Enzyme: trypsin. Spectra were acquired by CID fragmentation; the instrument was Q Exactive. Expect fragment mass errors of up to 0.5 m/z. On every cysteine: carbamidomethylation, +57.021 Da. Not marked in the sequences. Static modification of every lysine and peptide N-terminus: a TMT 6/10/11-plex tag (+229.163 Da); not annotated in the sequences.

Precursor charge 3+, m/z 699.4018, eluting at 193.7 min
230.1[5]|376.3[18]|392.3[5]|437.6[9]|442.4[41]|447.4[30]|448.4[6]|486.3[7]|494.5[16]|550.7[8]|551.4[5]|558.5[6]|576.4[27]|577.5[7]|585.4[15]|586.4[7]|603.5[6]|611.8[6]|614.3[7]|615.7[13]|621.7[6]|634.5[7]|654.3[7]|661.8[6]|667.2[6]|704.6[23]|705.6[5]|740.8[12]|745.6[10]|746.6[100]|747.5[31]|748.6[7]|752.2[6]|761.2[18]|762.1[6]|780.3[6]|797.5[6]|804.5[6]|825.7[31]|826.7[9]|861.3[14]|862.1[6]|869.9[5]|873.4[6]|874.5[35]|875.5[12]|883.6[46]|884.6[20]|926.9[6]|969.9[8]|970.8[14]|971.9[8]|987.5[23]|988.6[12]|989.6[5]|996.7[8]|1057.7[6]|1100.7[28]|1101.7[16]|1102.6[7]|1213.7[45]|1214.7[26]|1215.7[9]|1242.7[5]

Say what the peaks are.
- 746.6: y5
- 883.6: y6
- 1213.7: b9
- 442.4: y6(2+)
- 874.5: b6
- 825.7: b13(2+)
- 747.5: y5 13C
- 447.4: y2
- 1100.7: b8
- 576.4: y3
- 1214.7: b9 13C
- 704.6: b11(2+)
- 987.5: b7
- 884.6: y6 13C
- 761.2: b12(2+)
- 376.3: y1
- 1101.7: b8 13C
- 494.5: b7(2+)
- 585.4: b4
- 861.3: b14(2+) or y14-H2O(2+)
- 988.6: b7 13C
- 875.5: b6 13C
- 745.6: b5
- 996.7: y7
- 577.5: y3 13C
- 486.3: b3
- 586.4: b4 13C
- 558.5: y3-H2O
- 448.4: y2 13C

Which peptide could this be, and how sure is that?
QGAVCELLIHGLEAK (99%)

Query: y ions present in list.
y1, y2, y3, y5, y6 and y7.

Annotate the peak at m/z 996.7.
You are looking at y7 at m/z 996.7, which corresponds to the last 7 residues (IHGLEAK), charge 1+.

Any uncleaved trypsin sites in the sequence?
None present.

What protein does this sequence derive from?
Obscurin (Obscn, A2AAJ9), residues 5065 to 5079.